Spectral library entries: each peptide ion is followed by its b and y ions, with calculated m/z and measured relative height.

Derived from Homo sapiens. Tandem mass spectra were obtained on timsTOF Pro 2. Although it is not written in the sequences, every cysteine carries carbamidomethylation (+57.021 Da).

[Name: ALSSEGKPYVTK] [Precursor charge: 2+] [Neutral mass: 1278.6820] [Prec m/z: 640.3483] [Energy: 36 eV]
# Peak m/z	Intensity (%)	Annotation
272.160	100.0	b3
359.193	8.2	b4
607.345	61.8	y5
673.352	34.5	b7
792.461	58.2	y7
921.504	70.9	y8
1008.536	54.5	y9
1032.536	47.3	b10
1095.568	17.3	y10
//

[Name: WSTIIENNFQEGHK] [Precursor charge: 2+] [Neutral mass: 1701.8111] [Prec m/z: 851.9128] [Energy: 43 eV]
# Peak m/z	Intensity (%)	Annotation
341.193	97.7	y3
375.166	11.6	b3
470.236	80.2	y4
488.250	48.8	b4
598.294	84.9	y5
601.334	73.2	b5
745.363	84.9	y6
844.420	66.3	b7
859.406	70.9	y7
973.449	100.0	y8
1102.491	80.2	y9
1215.575	94.2	y10
1233.590	61.6	b10
1328.659	43.0	y11
1429.707	68.6	y12
1516.739	91.8	y13
//

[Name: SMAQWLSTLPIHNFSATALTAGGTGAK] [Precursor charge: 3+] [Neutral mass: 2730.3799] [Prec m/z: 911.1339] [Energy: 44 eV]
# Peak m/z	Intensity (%)	Annotation
219.080	20.6	b2
275.171	40.3	y3
290.117	39.1	b3
376.219	32.9	y4
418.175	56.4	b4
433.241	23.5	y5
490.262	53.1	y6
561.299	54.7	y7
604.255	63.4	b5
662.347	49.4	y8
717.339	25.1	b6
752.381	37.0	y16^2
775.431	33.3	y9
804.371	25.5	b7
813.909	35.0	b14^2
846.468	32.9	y10
857.424	51.0	b15^2
857.450	29.2	y18^2
913.992	36.6	y19^2
943.467	23.0	b17^2
947.516	39.9	y11
964.515	37.5	y20^2
1008.031	100.0	y21^2
1018.503	23.5	b9
1018.553	49.8	y12
1035.527	29.2	b19^2
1064.573	80.2	y22^2
1105.585	51.4	y13
1150.081	29.2	b22^2
1157.613	43.2	y23^2
1221.642	38.3	y24^2
1252.653	30.4	y14
1257.161	42.8	y25^2
//

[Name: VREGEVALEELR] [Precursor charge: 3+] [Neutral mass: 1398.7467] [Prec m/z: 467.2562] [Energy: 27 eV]
# Peak m/z	Intensity (%)	Annotation
288.203	48.0	y2
417.246	42.5	y3
546.288	100.0	y4
571.283	81.9	b5
659.372	44.1	y5
670.352	40.9	b6
730.409	41.7	y6
741.389	63.0	b7
854.473	61.4	b8
//

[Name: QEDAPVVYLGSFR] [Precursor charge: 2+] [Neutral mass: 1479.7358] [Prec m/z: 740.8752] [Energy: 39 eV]
# Peak m/z	Intensity (%)	Annotation
373.135	41.0	b3
409.219	100.0	y3
579.325	47.4	y5
742.388	93.6	y6
841.457	43.6	y7
902.425	53.2	b8
940.525	52.6	y8
1037.578	42.9	y9
1223.642	38.5	y11
1306.631	34.6	b12
//

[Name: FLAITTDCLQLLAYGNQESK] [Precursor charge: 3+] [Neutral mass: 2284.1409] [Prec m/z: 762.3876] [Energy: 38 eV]
# Peak m/z	Intensity (%)	Annotation
332.197	42.0	b3
413.190	92.0	y7^2
445.281	88.0	b4
546.329	49.3	b5
605.289	63.3	y5
662.310	59.3	y6
762.380	30.0	y13^2
762.403	100.0	b7
825.374	95.3	y7
896.411	64.0	y8
920.941	30.7	y16^2
922.434	43.3	b8
977.483	29.3	y17^2
1009.495	70.0	y9
1122.579	28.0	y10
1163.577	58.0	b10
1276.661	56.0	b11
//

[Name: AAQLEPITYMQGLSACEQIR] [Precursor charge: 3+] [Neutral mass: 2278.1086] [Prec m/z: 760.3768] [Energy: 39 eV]
# Peak m/z	Intensity (%)	Annotation
271.140	23.5	b3
273.156	15.7	y4^2
288.203	34.4	y2
384.224	13.3	b4
416.262	36.3	y3
432.206	22.0	y7^2
513.267	13.1	b5
545.304	11.1	y4
646.808	33.7	y11^2
705.335	39.9	y5
723.404	10.9	b7
776.372	100.0	y6
778.863	20.1	y13^2
824.451	32.7	b8
835.405	17.7	y14^2
863.404	34.4	y7
883.932	20.3	y15^2
948.453	12.6	y16^2
976.488	28.8	y8
987.515	20.1	b9
1033.510	23.7	y9
1104.543	23.2	y19^2
1118.555	12.8	b10
1161.568	10.2	y10
1246.614	16.0	b11
1292.609	6.5	y11
1303.635	5.8	b12
1455.672	9.7	y12
//